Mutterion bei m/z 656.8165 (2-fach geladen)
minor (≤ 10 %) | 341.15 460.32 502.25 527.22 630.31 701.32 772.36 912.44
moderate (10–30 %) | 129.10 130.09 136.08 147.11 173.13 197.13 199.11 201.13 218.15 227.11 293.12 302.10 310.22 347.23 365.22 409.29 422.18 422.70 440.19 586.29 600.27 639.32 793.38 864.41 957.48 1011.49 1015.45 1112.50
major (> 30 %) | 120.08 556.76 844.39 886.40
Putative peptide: ISPENADYFQ[+0.9840]K [95%]
Monoisotopic mass: 1311.5983 Da | Matched intensity: 62% | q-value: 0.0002 | Protein match: Metal ABC transporter substrate-binding protein (RAK27_11210, A0AAW9JX80) | Species: Carnobacterium maltaromaticum | Observed mass: 1311.618 Da | Residues the ladder does not order: Y8-Q10
Interpreted peaks:
120.08 immonium F
129.10 y(1)-H2O
130.09 y(1)-NH3
136.08 immonium Y
147.11 y(1)
173.13 a(2)
199.11 internal PE-CO
201.13 b(2)
227.11 internal PE
341.15 internal PEN
440.19 internal YFQ[+0.9840]
527.22 internal PENAD
556.76 y(9)^2+
586.29 y(4)
600.27 y(10)^2+
701.32 y(5)
772.36 y(6)
886.40 y(7)
1015.45 y(8)
1112.50 y(9)

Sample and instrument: Cleaved with trypsin. Mass spectrometer: Q Exactive HF-X. Fragmentation method: HCD.